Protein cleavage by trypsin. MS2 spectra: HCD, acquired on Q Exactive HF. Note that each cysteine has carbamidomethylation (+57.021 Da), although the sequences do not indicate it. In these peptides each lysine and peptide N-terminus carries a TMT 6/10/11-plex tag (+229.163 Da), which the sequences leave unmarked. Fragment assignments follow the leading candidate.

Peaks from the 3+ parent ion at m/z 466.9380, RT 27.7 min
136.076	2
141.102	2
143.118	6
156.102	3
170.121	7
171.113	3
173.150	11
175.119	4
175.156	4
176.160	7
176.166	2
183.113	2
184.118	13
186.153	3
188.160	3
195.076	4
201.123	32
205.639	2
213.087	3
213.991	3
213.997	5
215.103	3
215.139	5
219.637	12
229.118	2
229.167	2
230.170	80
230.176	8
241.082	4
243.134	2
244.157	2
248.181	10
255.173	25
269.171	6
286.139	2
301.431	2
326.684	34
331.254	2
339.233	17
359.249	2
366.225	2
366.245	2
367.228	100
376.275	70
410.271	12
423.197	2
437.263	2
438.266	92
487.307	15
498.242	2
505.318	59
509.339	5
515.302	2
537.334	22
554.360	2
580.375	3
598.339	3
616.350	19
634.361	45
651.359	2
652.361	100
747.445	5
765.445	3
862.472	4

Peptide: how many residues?
8 amino acid residues.

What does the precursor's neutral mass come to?
1397.792 Da, found by subtracting 1.00728 from the m/z and multiplying the difference by 3.

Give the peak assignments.
376.275 is y1+ +K; 505.318 is y2+ +E; 634.361 is y3+ +E; 747.445 is y4+ +I; 862.472 is y5+ +D; 367.228 is b1+ +H; 184.118 is b1++; 438.266 is b2+ +A; 219.637 is b2++; 537.334 is b3+ +V; 269.171 is b3++; 652.361 is b4+ +D; 326.684 is b4++; 765.445 is b5+ +I; 359.249 is y1-NH3+; 487.307 is y2-H2O+; 244.157 is y2-H2O++; 616.350 is y3-H2O+; 339.233 is a1+; 410.271 is a2+; 509.339 is a3+; 143.118 is int(AV-CO); 171.113 is int(AV); 201.123 is int(DI-CO); 215.103 is int(VD); 215.139 is int(IE-CO); 229.118 is int(DI); 243.134 is int(IE); 286.139 is int(AVD); 230.170 is cleaved tag

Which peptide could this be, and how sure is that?
HAVDIEEK, firm, 99%

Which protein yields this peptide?
Septin-4 (Septin4, P28661), residues 191 to 198.